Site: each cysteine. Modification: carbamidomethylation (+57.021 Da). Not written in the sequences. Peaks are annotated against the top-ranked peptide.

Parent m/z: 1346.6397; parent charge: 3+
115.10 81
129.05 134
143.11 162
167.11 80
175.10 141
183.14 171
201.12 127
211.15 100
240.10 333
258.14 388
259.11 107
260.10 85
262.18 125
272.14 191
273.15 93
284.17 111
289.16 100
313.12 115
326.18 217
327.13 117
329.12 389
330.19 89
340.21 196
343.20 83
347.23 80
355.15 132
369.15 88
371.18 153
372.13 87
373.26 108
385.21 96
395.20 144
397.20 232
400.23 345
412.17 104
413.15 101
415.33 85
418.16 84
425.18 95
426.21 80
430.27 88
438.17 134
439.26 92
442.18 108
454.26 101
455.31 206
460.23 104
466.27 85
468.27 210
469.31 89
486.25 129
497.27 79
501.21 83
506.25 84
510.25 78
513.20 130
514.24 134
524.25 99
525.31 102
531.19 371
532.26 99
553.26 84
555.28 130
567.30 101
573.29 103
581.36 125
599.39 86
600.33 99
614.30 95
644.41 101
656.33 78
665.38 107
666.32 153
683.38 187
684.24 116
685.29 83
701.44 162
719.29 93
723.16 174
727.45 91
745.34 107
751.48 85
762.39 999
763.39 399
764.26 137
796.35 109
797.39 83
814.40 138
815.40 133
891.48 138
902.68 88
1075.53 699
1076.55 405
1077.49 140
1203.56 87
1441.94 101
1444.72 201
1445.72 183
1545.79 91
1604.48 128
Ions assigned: 175.10 (y1), 262.18 (y2), 418.16 (y4), 665.38 (y6), 762.39 (y7), 891.48 (y8), 1075.53 (y10), 1203.56 (y11), 1444.72 (y14), 1545.79 (y15), 143.11 (b2), 272.14 (b3), 400.23 (b4), 531.19 (b5), 719.29 (b7), 343.20 (y3-H2O), 745.34 (y7-NH3), 513.20 (b5-H2O), 514.24 (b5-NH3), 814.40 (b8-H2O), 115.10 (a2), 532.26 (b5 M+1), 763.39 (y7 M+1), 1076.55 (y10 M+1), 1445.72 (y14 M+1)
Candidate: AAEQMSTLPIDAPSPLENLEQKETPGSQPSEPCSGVSR (confidence 90%)
Modifications: only the fixed ones
Precursor error: -0.5 ppm
Share of listed intensity explained: 37%
From protein: Microtubule-associated protein 4 (Map4, P27546)
Species: Mus musculus
Precursor neutral mass: 4036.897 Da

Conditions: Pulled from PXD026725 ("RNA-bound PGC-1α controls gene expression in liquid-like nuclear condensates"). Sampled organism(s): Mus musculus. Enzymatic digestion was performed using trypsin. Fragment masses are of low resolution, good to about 0.5 m/z.